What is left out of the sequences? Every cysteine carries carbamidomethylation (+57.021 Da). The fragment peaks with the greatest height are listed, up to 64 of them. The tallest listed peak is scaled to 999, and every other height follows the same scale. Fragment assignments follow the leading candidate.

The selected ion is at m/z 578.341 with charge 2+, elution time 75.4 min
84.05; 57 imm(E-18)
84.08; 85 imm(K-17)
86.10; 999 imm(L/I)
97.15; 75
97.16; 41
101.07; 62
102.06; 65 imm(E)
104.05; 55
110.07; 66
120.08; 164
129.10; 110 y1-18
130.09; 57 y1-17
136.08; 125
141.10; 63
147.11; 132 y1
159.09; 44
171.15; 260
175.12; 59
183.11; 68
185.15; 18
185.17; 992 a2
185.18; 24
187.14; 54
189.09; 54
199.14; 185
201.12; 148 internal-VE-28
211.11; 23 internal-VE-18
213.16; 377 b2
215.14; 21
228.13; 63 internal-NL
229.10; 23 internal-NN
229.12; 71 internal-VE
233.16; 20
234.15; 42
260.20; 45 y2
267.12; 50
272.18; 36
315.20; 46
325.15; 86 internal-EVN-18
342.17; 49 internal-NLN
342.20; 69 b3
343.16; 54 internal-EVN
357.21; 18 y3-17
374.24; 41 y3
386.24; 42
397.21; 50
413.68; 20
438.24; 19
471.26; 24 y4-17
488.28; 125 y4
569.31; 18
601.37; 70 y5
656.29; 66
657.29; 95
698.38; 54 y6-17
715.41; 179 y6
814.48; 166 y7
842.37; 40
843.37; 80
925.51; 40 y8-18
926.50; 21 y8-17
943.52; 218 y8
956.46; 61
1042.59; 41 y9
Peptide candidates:
1. LVEVNLNNIK | high
PTMs: none
Elemental formula: C51H90N14O16
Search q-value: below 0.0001
Protein match: Tropomodulin-3 (Tmod3, Q9JHJ0)
Species: Mus musculus
Measured neutral mass: 1154.667 Da

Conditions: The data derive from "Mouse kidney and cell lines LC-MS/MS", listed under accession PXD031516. Organism: Mus musculus. Sample conditions: genotype: wild type. Protease used: trypsin. The method of fragmentation was HCD.